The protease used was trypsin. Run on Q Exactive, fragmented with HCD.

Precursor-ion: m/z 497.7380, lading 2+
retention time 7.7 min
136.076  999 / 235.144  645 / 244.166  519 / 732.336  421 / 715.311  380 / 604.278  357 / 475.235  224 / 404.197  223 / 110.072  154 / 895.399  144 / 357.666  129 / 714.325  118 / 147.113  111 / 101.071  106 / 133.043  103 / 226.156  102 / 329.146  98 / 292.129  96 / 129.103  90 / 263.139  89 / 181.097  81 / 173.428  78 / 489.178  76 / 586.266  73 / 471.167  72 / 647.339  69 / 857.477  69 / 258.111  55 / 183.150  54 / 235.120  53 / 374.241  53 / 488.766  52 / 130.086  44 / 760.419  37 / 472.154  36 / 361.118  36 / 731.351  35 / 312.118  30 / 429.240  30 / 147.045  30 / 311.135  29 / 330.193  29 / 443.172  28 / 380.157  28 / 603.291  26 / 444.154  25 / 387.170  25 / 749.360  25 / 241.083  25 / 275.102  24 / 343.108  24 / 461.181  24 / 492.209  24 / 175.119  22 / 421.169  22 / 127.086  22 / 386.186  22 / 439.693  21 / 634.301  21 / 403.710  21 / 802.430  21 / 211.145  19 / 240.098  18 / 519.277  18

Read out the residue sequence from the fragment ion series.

Precursor (2+) at m/z 497.7380: neutral mass 993.461 Da.

The y ions, taken from the C-terminus, build up from water plus a proton (19.018):
y1 147.113: +128.095 = K
y2 244.166: +97.053 = P
y3 404.197: +160.031 = C(+57.02)
y4 475.235: +71.038 = A
y5 604.278: +129.043 = E
y6 732.336: +128.058 = Q
y7 895.399: +163.063 = Y
Remainder from the last y ion to MH+: 99.07 = V

The matched sequence, VYQEAC[+57.0215]PK, has a theoretical mass of 993.459 Da.

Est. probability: 0.99
Assigned peaks: {"imm(Q)": 101.071, "y1-18": 129.103, "y1-17": 130.086, "imm(C(cam))": 133.043, "imm(Y)": 136.076, "y1": 147.113, "y2-18": 226.156, "a2": 235.144, "QE-18 internal": 240.098, "y2": 244.166, "QE internal": 258.111, "b2": 263.139, "YQ internal": 292.129, "QEA-18 internal": 311.135, "QEA internal": 329.146, "EAC[+57.0215]-18 internal": 343.108, "y6-18^2+": 357.666, "EAC[+57.0215] internal": 361.118, "y3-18": 386.186, "y3-17": 387.170, "y3": 404.197, "y7-17^2+": 439.693, "y4": 475.235, "QEAC[+57.0215] internal": 489.178, "YQEA internal": 492.209, "y5-18": 586.266, "y5": 604.278, "y6-18": 714.325, "y6-17": 715.311, "y6": 732.336, "y7": 895.399}